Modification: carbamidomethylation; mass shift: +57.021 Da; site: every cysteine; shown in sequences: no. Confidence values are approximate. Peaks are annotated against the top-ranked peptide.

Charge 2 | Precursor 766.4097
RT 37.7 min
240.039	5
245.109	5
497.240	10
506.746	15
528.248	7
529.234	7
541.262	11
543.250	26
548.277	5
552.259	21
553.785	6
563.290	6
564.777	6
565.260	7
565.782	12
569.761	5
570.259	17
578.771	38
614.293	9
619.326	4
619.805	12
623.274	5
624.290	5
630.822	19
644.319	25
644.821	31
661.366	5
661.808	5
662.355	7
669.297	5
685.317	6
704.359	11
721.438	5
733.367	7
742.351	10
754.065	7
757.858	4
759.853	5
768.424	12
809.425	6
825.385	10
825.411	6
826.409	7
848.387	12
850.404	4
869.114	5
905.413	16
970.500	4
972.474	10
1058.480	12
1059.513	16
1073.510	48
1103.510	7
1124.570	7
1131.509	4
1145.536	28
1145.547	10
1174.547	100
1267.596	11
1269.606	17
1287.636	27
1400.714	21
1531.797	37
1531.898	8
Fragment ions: {"733.367": "b6", "848.387": "b7 +D", "905.413": "b8 +G", "1103.510": "b10 +PT", "552.259": "b10²⁺", "1174.547": "b11 +A", "1287.636": "b12 +L", "644.319": "b12²⁺", "1400.714": "b13 +I", "543.250": "b10-H2O²⁺", "578.771": "b11-H2O²⁺", "529.234": "int. ERQD", "644.821": "b12²⁺ iso1"}
First choice: YGVERQDGPTALIL (confident, 99%)
Mods: none
Formula: C68H110N18O22
Intensity explained: 40%
Source protein: Transketolase 1 (tktA, P27302)
Observed mass: 1530.805 Da
Order not shown by the fragments: Y1-Q6, P9-T10

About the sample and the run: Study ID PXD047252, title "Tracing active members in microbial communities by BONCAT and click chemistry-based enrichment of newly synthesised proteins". Organisms in this study: Saccharomyces cerevisiae and Escherichia coli str. K-12 substr. W3110. Sample details: extract: newly synthesised protein eluate (amino acid-blocked streptavidin beads). enzyme=trypsin. MS used: Bruker Daltonics timsTOF series.